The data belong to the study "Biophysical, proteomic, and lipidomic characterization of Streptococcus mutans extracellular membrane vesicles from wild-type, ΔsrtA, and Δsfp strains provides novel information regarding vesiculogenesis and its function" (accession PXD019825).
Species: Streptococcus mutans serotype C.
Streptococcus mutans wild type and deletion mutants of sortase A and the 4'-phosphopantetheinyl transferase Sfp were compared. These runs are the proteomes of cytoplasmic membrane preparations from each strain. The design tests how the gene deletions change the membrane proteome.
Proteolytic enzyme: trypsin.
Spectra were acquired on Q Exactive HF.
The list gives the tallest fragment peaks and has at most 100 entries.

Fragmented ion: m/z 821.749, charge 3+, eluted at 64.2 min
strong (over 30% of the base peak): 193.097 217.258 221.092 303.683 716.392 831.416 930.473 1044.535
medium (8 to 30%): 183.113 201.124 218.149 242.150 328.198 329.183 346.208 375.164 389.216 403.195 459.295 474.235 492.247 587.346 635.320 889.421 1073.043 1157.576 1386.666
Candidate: GYVTALSQEKDNINVDEQLQAK (0.99)
PTMs: none
Elemental formula: C105H171N29O39
Monoisotopic mass: 2462.2289 Da
Explained intensity: 75%
Bond coverage: 11 of 21
Protein: DUF1003 domain-containing protein (IGS65_001795, A0AAX1K3G9)
Protein's organism: Streptococcus mutans
Residues the ladder does not order: G1-Y2, V3-A5, L6-K10, D11-I13, A21-K22
Ions assigned:
193.097 → a(2)
201.124 → y(2)-17
218.149 → y(2)
221.092 → b(2)
242.150 → int. QL
328.198 → y(3)-18
329.183 → y(3)-17
346.208 → y(3)
403.195 → b(4)-18
459.295 → y(4)
474.235 → b(5)-18
492.247 → b(5)
587.346 → y(5)
716.392 → y(6)
831.416 → y(7)
930.473 → y(8)
1044.535 → y(9)
1386.666 → y(12)